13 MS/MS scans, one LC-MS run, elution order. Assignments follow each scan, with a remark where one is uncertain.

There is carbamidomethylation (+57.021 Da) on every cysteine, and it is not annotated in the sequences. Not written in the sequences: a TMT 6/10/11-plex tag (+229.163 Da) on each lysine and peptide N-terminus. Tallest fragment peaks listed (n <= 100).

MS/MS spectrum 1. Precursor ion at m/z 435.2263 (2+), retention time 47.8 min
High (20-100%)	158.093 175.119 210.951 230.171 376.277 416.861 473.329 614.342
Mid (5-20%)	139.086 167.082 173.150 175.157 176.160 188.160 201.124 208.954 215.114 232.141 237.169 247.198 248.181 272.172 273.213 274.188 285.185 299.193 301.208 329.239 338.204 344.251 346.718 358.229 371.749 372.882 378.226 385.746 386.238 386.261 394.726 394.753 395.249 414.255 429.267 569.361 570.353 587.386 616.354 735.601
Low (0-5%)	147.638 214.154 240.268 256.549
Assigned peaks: no ion series assigned
Peptide: no peptide assigned
Observed mass: 868.438 Da

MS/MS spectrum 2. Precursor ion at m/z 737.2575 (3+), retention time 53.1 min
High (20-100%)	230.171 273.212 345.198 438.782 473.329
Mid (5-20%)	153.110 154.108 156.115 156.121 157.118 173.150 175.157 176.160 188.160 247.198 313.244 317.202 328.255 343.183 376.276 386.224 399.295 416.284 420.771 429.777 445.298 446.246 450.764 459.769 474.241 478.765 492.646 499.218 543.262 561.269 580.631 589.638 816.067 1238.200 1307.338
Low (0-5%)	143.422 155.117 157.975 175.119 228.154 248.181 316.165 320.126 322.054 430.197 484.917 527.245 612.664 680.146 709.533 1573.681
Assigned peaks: no ion series assigned
Peptide: not identified
Observed mass: 2208.751 Da

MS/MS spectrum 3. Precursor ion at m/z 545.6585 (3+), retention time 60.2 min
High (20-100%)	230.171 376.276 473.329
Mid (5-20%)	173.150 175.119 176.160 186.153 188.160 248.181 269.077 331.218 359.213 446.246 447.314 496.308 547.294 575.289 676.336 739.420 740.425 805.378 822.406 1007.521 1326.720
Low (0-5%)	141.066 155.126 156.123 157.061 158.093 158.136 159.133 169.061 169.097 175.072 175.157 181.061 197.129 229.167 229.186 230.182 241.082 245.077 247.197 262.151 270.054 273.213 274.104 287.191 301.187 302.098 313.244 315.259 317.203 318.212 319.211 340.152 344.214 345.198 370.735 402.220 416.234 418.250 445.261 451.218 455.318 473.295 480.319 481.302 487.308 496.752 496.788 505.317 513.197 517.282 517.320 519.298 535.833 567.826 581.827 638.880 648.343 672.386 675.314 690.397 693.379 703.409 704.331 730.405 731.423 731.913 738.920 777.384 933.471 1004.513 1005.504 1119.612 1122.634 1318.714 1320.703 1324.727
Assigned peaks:
- 376.276: y_1 +K
- 473.329: y_2 +P
- 480.319: y_4++ +EK
- 638.880: y_7++ +STE
- 359.213: b_1 +E
- 446.246: b_2 +S
- 547.294: b_3 +T
- 676.336: b_4 +E
- 805.378: b_5 +E
- 581.827: b_6++ +K
- 455.318: y_2-H2O
- 535.833: y_5-H2O++
- 331.218: a_1
- 418.250: a_2
- 519.298: a_3
- 648.343: a_4
- 777.384: a_5
- 230.171: whole tag
Peptide: ESTEEKPK
Reliability: 0.95
Mods: only the fixed ones; Molecular formula: C63[13C]12H126N13[15N]3O23; Mass error: +2.5 ppm; Organism: Mus musculus; Observed mass: 1633.954 Da; Residues the ladder does not order: none

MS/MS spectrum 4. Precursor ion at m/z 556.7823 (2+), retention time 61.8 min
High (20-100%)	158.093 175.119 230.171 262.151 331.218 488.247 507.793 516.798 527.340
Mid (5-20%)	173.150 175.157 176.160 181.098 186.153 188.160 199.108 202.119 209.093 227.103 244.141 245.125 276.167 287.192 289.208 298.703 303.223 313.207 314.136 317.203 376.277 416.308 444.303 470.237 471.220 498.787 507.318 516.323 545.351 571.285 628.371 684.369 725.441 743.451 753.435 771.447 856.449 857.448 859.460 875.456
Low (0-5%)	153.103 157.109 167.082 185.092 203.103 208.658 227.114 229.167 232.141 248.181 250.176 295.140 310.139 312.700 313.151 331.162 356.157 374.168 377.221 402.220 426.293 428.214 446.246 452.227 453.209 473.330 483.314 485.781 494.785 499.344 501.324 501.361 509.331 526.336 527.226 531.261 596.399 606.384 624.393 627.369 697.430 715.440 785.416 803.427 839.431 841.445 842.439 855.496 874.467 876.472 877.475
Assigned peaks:
- 175.119: y_1 +R
- 262.151: y_2 +S
- 488.247: y_4 +PE
- 331.218: b_1 +T
- 444.303: b_2 +I
- 157.109: y_1-H2O
- 158.093: y_1-NH3
- 244.141: y_2-H2O
- 245.125: y_2-NH3
- 374.168: y_3-NH3
- 470.237: y_4-H2O
- 471.220: y_4-NH3
- 571.285: y_5-H3PO4
- 684.369: y_6-H3PO4
- 426.293: b_2-H2O
- 527.340: b_3-H3PO4
- 624.393: b_4-H3PO4
- 753.435: b_5-H3PO4
- 303.223: a_1
- 416.308: a_2
- 507.793: p-H3PO4++
- 199.108: internal-PE-CO
- 209.093: internal-PE-H2O
- 227.103: internal-PE
- 314.136: internal-PES
- 230.171: whole tag
Peptide: TIT(+79.97)PESR
Reliability: 0.95
Mods: phosphorylation on T3; Molecular formula: C41[13C]4H79N11[15N]O18P; Mass error: +2.1 ppm; Organism: Mus musculus; Observed mass: 1111.550 Da; Residues the ladder does not order: P4-E5

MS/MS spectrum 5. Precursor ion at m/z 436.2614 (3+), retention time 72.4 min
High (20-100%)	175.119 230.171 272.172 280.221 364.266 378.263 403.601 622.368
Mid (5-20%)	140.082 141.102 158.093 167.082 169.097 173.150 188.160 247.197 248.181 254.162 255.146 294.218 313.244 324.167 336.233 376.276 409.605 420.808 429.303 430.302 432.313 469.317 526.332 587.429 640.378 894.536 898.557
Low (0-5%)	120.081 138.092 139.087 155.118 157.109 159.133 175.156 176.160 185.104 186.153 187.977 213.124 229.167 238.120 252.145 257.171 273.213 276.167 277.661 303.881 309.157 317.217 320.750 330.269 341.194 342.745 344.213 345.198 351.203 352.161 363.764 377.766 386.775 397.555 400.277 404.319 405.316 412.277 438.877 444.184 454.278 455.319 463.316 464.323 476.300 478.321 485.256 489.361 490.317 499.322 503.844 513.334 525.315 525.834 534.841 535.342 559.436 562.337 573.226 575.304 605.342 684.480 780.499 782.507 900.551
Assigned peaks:
- 175.119: y_1 +R
- 272.172: y_2 +P
- 587.429: b_1 +K
- 294.218: b_1++
- 684.480: b_2 +P
- 342.745: b_2++
- 378.263: b_3++ +A
- 157.109: y_1-H2O
- 158.093: y_1-NH3
- 254.162: y_2-H2O
- 255.146: y_2-NH3
- 341.194: y_3-H3PO4
- 454.278: y_4-H3PO4
- 525.315: y_5-H3PO4
- 622.368: y_6-H3PO4
- 352.161: y_6-NH3++
- 469.317: b_5-H3PO4++
- 559.436: a_1
- 403.601: p-H3PO4+++
- 230.171: whole tag
Peptide: KPALS(+79.97)PR
Reliability: 0.85
Mods: phosphorylation on S5; Molecular formula: C50[13C]8H102N13[15N]2O16P; Mass error: +3.7 ppm; Organism: Mus musculus; Observed mass: 1305.762 Da; Residues the ladder does not order: L4-S5

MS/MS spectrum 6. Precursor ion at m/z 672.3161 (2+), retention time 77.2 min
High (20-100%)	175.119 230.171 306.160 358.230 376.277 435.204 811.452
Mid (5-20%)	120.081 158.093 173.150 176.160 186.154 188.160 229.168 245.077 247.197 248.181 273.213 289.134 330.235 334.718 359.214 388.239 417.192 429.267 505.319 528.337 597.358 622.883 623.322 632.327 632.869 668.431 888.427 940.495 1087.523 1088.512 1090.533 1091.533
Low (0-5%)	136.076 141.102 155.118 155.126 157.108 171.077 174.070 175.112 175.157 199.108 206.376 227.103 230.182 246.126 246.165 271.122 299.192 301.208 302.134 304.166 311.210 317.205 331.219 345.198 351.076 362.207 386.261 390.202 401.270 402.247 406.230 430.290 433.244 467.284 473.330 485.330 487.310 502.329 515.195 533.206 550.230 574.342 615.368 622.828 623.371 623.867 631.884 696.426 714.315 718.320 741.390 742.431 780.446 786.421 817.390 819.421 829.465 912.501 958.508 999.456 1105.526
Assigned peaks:
- 175.119: y_1 +R
- 306.160: y_2 +M
- 435.204: y_3 +E
- 550.230: y_4 +D
- 358.230: b_1 +Q
- 429.267: b_2 +A
- 528.337: b_3 +V
- 157.108: y_1-H2O
- 158.093: y_1-NH3
- 289.134: y_2-NH3
- 417.192: y_3-H2O
- 533.206: y_4-NH3
- 718.320: y_6-H3PO4
- 817.390: y_7-H3PO4
- 888.427: y_8-H3PO4
- 597.358: b_4-H3PO4
- 696.426: b_5-H3PO4
- 811.452: b_6-H3PO4
- 940.495: b_7-H3PO4
- 330.235: a_1
- 401.270: a_2
- 623.322: p-H3PO4++
- 230.171: whole tag
Peptide: QAVS(+79.97)VDEMR
Reliability: 0.99
Mods: phosphorylation on S4; Molecular formula: C49[13C]4H92N14[15N]O21PS; Mass error: +1.6 ppm; Organism: Mus musculus; Observed mass: 1342.618 Da; Residues the ladder does not order: S4-V5

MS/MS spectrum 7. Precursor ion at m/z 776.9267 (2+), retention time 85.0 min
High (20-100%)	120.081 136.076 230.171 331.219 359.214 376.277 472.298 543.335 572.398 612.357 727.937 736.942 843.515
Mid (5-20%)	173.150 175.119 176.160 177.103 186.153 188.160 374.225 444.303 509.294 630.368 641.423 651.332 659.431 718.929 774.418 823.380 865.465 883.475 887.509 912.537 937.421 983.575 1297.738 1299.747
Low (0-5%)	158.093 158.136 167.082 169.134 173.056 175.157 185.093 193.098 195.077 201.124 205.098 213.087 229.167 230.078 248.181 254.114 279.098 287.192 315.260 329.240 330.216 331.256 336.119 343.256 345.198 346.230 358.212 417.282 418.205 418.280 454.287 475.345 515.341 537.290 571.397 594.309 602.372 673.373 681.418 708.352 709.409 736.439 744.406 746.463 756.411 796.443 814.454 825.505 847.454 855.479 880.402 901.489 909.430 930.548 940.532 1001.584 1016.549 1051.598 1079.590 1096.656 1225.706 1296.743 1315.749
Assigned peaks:
- 376.277: y_1 +K
- 475.345: y_2 +V
- 572.398: y_3 +P
- 659.431: y_4 +S
- 746.463: y_5 +S
- 843.515: y_6 +P
- 359.214: b_1 +E
- 472.298: b_2 +I
- 543.335: b_3 +A
- 641.423: y_4-H2O
- 825.505: y_6-H2O
- 912.537: y_7-H3PO4
- 983.575: y_8-H3PO4
- 1096.656: y_9-H3PO4
- 454.287: b_2-H2O
- 612.357: b_4-H3PO4
- 709.409: b_5-H3PO4
- 796.443: b_6-H3PO4
- 883.475: b_7-H3PO4
- 1079.590: b_9-H3PO4
- 331.219: a_1
- 444.303: a_2
- 515.341: a_3
- 727.937: p-H3PO4++
- 167.082: internal-PS-H2O
- 185.093: internal-PS
- 230.171: whole tag
Peptide: EIAS(+79.97)PSSPVK
Reliability: 0.98
Mods: phosphorylation on S4; Molecular formula: C60[13C]8H116N13[15N]2O23P; Mass error: +4.7 ppm; Organism: Mus musculus; Observed mass: 1551.839 Da; Residues the ladder does not order: none

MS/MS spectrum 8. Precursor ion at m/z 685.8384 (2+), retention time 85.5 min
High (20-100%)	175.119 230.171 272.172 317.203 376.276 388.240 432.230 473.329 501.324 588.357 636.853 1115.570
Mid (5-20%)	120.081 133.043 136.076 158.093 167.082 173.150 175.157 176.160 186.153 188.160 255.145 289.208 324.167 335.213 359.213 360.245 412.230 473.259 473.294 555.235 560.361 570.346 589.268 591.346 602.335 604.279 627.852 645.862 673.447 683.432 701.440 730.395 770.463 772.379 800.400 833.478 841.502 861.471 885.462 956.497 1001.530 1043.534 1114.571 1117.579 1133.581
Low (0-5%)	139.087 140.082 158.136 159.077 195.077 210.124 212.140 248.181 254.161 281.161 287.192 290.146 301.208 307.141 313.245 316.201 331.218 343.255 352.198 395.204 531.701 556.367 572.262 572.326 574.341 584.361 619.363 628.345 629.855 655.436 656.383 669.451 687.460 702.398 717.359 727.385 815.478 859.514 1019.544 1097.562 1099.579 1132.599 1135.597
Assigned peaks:
- 175.119: y_1 +R
- 272.172: y_2 +P
- 317.203: b_1 +S
- 388.240: b_2 +A
- 501.324: b_3 +L
- 588.357: b_4 +S
- 701.440: b_5 +I
- 861.471: b_6 +C
- 158.093: y_1-NH3
- 254.161: y_2-H2O
- 255.145: y_2-NH3
- 412.230: y_4-H3PO4
- 572.262: y_5-H3PO4
- 772.379: y_7-H3PO4
- 885.462: y_8-H3PO4
- 956.497: y_9-H3PO4
- 570.346: b_4-H2O
- 683.432: b_5-H2O
- 1001.530: b_8-H3PO4
- 289.208: a_1
- 360.245: a_2
- 473.329: a_3
- 560.361: a_4
- 673.447: a_5
- 833.478: a_6
- 636.853: p-H3PO4++
- 133.043: imm(C(cam))
- 230.171: whole tag
Peptide: SALSICAS(+79.97)PR
Reliability: 0.95
Mods: phosphorylation on S8; Molecular formula: C51[13C]4H97N15[15N]O20PS; Mass error: -0.4 ppm; Organism: Mus musculus; Observed mass: 1369.662 Da; Residues the ladder does not order: A7-S8

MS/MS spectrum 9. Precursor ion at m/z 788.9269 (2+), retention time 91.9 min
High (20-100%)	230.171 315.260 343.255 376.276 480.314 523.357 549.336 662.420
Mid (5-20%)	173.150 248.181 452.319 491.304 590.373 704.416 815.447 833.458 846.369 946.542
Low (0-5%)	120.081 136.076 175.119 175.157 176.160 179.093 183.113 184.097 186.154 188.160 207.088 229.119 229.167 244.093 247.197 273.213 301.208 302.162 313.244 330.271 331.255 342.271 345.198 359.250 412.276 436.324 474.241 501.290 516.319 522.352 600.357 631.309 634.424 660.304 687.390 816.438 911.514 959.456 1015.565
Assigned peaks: no ion series assigned
Peptide: unidentified
Observed mass: 1575.839 Da

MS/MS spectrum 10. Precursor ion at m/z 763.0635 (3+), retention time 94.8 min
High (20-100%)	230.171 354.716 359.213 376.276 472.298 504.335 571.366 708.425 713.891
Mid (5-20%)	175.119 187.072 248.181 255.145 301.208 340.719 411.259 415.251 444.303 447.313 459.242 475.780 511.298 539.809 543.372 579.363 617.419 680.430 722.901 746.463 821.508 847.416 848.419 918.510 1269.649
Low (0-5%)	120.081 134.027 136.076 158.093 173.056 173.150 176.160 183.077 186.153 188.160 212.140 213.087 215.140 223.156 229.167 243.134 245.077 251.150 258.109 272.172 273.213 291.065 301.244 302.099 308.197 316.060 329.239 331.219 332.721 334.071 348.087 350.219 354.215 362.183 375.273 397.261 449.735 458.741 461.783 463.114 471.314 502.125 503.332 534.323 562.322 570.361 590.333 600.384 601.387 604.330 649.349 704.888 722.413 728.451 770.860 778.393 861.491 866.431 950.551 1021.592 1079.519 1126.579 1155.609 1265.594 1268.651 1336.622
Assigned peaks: no ion series assigned
Peptide: unassigned
Observed mass: 2286.169 Da

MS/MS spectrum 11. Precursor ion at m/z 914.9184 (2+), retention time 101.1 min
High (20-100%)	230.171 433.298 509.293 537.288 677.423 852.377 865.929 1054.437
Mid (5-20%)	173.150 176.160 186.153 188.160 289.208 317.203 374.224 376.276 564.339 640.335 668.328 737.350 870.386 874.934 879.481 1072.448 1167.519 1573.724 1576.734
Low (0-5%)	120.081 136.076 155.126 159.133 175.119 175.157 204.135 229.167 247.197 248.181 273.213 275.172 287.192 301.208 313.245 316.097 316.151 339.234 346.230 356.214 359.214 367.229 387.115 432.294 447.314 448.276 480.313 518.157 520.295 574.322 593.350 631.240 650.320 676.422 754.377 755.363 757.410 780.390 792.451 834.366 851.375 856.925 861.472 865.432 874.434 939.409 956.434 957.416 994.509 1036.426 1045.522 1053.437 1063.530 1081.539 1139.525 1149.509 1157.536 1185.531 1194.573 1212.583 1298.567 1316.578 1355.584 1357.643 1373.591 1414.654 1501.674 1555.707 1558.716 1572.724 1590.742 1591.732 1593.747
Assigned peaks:
- 376.276: y_1 +K
- 433.298: y_2 +G
- 564.339: y_3 +M
- 677.423: y_4 +L
- 792.451: y_5 +D
- 879.481: y_6 +S
- 994.509: y_7 +D
- 317.203: b_1 +S
- 374.224: b_2 +G
- 537.288: b_3 +Y
- 668.328: b_4 +M
- 861.472: y_6-H2O
- 1063.530: y_8-H3PO4
- 1194.573: y_9-H3PO4
- 1357.643: y_10-H3PO4
- 1414.654: y_11-H3PO4
- 356.214: b_2-H2O
- 650.320: b_4-H2O
- 737.350: b_5-H3PO4
- 852.377: b_6-H3PO4
- 939.409: b_7-H3PO4
- 1054.437: b_8-H3PO4
- 1167.519: b_9-H3PO4
- 1298.567: b_10-H3PO4
- 1355.584: b_11-H3PO4
- 289.208: a_1
- 346.230: a_2
- 509.293: a_3
- 640.335: a_4
- 865.929: p-H3PO4++
- 316.151: internal-SDL
- 136.076: imm(Y)
- 230.171: whole tag
Peptide: SGYMS(+79.97)DSDLMGK
Reliability: 0.85
Next best: SGYMSDS(+79.97)DLMGK [0.10]
Positional isomers that this scan does not fully resolve.
Mods: phosphorylation on S5; Molecular formula: C68[13C]8H124N15[15N]2O28PS2; Mass error: +1.8 ppm; Organism: Mus musculus; Observed mass: 1827.822 Da; Residues the ladder does not order: none

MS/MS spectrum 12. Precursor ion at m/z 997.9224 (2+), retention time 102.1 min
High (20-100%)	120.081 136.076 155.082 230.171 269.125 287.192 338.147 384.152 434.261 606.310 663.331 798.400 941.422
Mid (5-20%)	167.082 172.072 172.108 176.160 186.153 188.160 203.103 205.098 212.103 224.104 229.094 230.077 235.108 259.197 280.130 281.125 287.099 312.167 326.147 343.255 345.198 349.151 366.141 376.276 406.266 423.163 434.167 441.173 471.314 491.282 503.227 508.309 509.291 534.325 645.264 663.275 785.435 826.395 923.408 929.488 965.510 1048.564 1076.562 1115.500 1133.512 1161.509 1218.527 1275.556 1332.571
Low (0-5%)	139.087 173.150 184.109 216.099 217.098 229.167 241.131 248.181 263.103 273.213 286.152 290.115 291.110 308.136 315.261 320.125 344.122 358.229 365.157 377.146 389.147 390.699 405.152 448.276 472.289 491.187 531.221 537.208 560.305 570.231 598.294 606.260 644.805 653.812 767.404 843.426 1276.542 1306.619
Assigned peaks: no ion series assigned
Peptide: no reliable match
Observed mass: 1993.830 Da

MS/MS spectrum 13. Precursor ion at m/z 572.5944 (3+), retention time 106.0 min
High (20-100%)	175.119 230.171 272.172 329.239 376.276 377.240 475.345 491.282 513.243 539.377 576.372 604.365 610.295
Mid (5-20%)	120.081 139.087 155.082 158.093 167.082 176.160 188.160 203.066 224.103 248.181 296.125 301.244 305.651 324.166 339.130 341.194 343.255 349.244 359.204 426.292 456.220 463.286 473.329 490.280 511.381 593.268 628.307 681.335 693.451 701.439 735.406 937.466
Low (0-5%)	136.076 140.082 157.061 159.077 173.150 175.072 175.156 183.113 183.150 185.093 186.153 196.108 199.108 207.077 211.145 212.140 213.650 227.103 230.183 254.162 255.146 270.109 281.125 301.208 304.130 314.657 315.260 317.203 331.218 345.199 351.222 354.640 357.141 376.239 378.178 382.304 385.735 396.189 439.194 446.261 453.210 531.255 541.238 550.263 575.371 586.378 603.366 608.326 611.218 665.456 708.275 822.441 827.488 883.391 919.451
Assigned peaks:
- 175.119: y_1 +R
- 272.172: y_2 +P
- 611.218: y_5 +GDS(+79.97)
- 708.275: y_6 +P
- 354.640: y_6++
- 377.240: b_1 +F
- 491.282: b_2 +N
- 604.365: b_3 +L
- 735.406: b_4 +M
- 822.441: b_5 +S
- 937.466: b_6 +D
- 158.093: y_1-NH3
- 254.162: y_2-H2O
- 255.146: y_2-NH3
- 341.194: y_3-H3PO4
- 456.220: y_4-H3PO4
- 513.243: y_5-H3PO4
- 610.295: y_6-H3PO4
- 305.651: y_6-H3PO4++
- 681.335: y_7-H3PO4
- 883.391: y_9-H3PO4
- 919.451: b_6-H2O
- 349.244: a_1
- 463.286: a_2
- 576.372: a_3
- 155.082: internal-PG
- 175.072: internal-SD-CO
- 203.066: internal-SD
- 270.109: internal-PGD
- 120.081: imm(F)
- 230.171: whole tag
Peptide: FNLMSDAPGDS(+79.97)PR
Reliability: 0.99
Mods: phosphorylation on S11; Molecular formula: C67[13C]4H112N18[15N]O26PS; Mass error: +1.5 ppm; Organism: Mus musculus; Observed mass: 1714.761 Da; Residues the ladder does not order: G9-S11

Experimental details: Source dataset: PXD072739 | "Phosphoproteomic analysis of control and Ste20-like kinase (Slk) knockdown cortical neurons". Sample: Mus musculus. Sample details: material: cultured cortical neurons; time: 14-15 days in vitro; medium: Basal Medium Eagle with B-27, FBS, glucose, L-glutamine; extract: phosphopeptide enrichment; mixed conditions: control vector (channels 126-128C) and Slk knockdown shRNA (channels 129N-131). The enzyme used for digestion was trypsin. MS2 spectra: HCD, acquired on Q Exactive.